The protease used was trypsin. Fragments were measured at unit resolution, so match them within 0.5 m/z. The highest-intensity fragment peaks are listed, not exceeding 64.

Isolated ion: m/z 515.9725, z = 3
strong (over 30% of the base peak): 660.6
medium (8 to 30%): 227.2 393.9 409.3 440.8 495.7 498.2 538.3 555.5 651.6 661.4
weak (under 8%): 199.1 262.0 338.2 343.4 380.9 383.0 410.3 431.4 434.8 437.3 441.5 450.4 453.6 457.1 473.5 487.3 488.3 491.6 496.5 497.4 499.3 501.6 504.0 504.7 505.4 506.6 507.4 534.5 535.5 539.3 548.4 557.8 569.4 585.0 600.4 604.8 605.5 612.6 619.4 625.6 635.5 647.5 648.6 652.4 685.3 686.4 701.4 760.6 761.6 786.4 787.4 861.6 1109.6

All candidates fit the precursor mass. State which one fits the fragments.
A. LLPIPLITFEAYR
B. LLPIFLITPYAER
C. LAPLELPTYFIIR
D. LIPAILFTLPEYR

Best fit: A
Matched b and y ions per candidate: 18 for A, 7 for B, 1 for C and 3 for D.

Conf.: near certain, 99%
Labelled peaks:
660.6: y11²⁺
393.9: y6²⁺
651.6: y11-H2O²⁺
227.2: b2
555.5: y9²⁺
538.3: y4
409.3: y3 or a4
498.2: y8-NH3²⁺ or y8-H2O²⁺
760.6: b7
786.4: y6
199.1: a2
685.3: y5
647.5: b6
431.4: b8²⁺
437.3: b4
380.9: b7²⁺
338.2: y2
569.4: b10²⁺
534.5: b5
787.4: y6 13C
539.3: y4 13C
761.6: b7 13C
450.4: y7²⁺
861.6: b8
648.6: b6 13C
1109.6: y9